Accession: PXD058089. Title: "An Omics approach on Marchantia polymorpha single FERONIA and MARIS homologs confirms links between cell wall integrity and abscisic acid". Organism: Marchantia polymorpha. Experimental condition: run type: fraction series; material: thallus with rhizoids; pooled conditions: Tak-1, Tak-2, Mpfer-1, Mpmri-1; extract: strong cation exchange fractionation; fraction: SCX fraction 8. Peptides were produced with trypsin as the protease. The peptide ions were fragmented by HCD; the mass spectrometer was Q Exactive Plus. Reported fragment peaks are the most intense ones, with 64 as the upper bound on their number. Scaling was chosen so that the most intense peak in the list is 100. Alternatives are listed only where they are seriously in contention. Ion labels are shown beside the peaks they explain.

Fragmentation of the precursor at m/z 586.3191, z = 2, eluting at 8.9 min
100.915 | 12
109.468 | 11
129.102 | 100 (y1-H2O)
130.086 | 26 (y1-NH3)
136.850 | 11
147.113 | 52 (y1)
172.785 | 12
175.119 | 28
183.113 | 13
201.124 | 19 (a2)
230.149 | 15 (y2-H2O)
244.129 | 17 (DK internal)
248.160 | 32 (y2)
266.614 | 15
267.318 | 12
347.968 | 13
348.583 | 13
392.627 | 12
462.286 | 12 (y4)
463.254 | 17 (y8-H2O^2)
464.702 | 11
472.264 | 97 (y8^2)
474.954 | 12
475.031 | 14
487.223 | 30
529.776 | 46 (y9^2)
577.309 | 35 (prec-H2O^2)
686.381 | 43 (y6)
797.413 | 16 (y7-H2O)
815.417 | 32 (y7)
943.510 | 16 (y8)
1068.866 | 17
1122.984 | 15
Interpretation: LDKEHSTLTK
How sure: 0.99
Not ruled out: none close
PTMs: none; Cleavages seen: 7 of 9; Taxon: Marchantia polymorpha; Neutral mass: 1170.624 Da